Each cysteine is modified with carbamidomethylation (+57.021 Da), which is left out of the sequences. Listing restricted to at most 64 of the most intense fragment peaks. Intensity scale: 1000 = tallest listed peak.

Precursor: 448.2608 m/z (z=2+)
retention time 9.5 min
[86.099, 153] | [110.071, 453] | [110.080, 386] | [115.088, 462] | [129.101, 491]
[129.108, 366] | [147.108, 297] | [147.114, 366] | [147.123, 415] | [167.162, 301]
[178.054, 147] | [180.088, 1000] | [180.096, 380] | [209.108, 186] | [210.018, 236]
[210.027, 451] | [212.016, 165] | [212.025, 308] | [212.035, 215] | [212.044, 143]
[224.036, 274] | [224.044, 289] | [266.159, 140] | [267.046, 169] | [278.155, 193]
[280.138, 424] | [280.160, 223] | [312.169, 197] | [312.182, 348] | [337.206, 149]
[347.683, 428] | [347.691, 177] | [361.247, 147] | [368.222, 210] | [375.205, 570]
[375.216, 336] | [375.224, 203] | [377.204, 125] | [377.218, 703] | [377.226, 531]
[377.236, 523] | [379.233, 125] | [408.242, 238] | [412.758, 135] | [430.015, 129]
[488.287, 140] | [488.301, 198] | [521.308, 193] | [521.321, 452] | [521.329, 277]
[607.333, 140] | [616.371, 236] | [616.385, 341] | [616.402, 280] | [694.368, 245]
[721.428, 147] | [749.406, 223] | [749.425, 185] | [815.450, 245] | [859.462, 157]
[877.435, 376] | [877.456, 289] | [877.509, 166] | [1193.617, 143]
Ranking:
* AAHKLPMK	0.99
Modifications: none
Calculated mass: 894.5109 Da
Precursor error: -4.3 ppm
Explained intensity: 27%
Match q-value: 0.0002
From protein: Large ribosomal subunit protein uL16 (rplP, A0A2U8NMH0)
Location: 121-128
Peak labels:
[86.099, 153] imm. L/I | [110.071, 453] imm. H | [110.080, 386] ? | [115.088, 462] a2 | [129.101, 491] y1-H2O
[129.108, 366] ? | [147.108, 297] ? | [147.114, 366] y1 | [147.123, 415] ? | [167.162, 301] ?
[178.054, 147] ? | [180.088, 1000] ? | [180.096, 380] ? | [209.108, 186] ? | [210.018, 236] ?
[210.027, 451] ? | [212.016, 165] ? | [212.025, 308] ? | [212.035, 215] ? | [212.044, 143] ?
[224.036, 274] ? | [224.044, 289] ? | [266.159, 140] ? | [267.046, 169] ? | [278.155, 193] y2
[280.138, 424] b3 | [280.160, 223] ? | [312.169, 197] ? | [312.182, 348] ? | [337.206, 149] ?
[347.683, 428] ? | [347.691, 177] ? | [361.247, 147] ? | [368.222, 210] ? | [375.205, 570] y3
[375.216, 336] ? | [375.224, 203] ? | [377.204, 125] ? | [377.218, 703] ? | [377.226, 531] y6^2
[377.236, 523] ? | [379.233, 125] ? | [408.242, 238] b4 | [412.758, 135] ? | [430.015, 129] ?
[488.287, 140] y4 | [488.301, 198] ? | [521.308, 193] ? | [521.321, 452] b5 | [521.329, 277] ?
[607.333, 140] ? | [616.371, 236] ? | [616.385, 341] y5 | [616.402, 280] ? | [694.368, 245] ?
[721.428, 147] ? | [749.406, 223] b7 | [749.425, 185] ? | [815.450, 245] ? | [859.462, 157] ?
[877.435, 376] ? | [877.456, 289] ? | [877.509, 166] ? | [1193.617, 143] ?

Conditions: The analysed material came from Streptomyces globisporus. Sample conditions: material: mycelium; setting: rhizosphere isolate of wild medicinal plants; medium: ISP-4 broth; time: 3 days growth; extract: intracellular proteins, tryptic digest. Cleaved with trypsin. Acquired on TripleTOF 5600.